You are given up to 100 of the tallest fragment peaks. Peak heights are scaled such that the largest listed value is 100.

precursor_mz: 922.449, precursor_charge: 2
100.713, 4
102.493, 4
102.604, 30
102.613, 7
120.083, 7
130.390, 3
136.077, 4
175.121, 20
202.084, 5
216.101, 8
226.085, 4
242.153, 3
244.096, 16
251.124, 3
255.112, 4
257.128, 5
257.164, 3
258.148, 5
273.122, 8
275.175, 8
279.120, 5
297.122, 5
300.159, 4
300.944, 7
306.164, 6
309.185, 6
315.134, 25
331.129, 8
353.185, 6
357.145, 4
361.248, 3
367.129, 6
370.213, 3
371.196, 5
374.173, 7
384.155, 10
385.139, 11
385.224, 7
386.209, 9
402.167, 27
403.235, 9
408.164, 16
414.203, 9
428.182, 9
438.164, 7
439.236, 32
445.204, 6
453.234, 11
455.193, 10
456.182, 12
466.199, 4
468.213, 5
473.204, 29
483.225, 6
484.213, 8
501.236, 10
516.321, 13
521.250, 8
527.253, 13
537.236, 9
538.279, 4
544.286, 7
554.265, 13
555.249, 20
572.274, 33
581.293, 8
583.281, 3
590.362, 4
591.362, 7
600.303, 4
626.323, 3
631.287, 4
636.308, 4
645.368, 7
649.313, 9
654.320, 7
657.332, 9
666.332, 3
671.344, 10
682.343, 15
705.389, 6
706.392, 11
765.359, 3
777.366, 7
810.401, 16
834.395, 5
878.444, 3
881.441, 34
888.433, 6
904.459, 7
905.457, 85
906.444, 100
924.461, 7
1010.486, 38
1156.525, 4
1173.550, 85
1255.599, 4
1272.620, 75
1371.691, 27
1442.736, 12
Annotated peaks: 175.121 -> y1, 306.164 -> y2, 453.234 -> y3, 581.293 -> y4, 682.343 -> y5, 810.401 -> y6, 881.441 -> y7, 1010.486 -> y8, 1173.550 -> y9, 1272.620 -> y10, 1371.691 -> y11, 1442.736 -> y12, 273.122 -> b3, 402.167 -> b4, 473.204 -> b5, 572.274 -> b6, 671.344 -> b7, 1156.525 -> y9-NH3, 1255.599 -> y10-NH3, 255.112 -> b3-H2O, 384.155 -> b4-H2O, 385.139 -> b4-NH3, 455.193 -> b5-H2O, 456.182 -> b5-NH3, 554.265 -> b6-H2O, 555.249 -> b6-NH3, 654.320 -> b7-NH3, 374.173 -> a4, 202.084 -> internal SN, 216.101 -> internal NE-CO, 226.085 -> internal NE-H2O, 244.096 -> internal NE, 251.124 -> internal FM-CO, 279.120 -> internal FM, 297.122 -> internal NEA-H2O, 300.159 -> internal EAV, 315.134 -> internal NEA, 331.129 -> internal SNE, 414.203 -> internal NEAV, 120.083 -> Imm-F, 136.077 -> Imm-Y
Matches:
1) ASNEAVVYEAQTQFMR (99%)
Mods: none
Molecular formula: C79H122N22O27S
Share of listed intensity explained: 53%
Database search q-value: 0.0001
Neutral mass: 1842.883 Da
Order not shown by the fragments: A1-N3

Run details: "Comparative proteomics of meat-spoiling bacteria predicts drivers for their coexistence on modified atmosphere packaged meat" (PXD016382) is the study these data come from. Digestion: trypsin. Instrument = Q Exactive HF-X; fragmentation = HCD.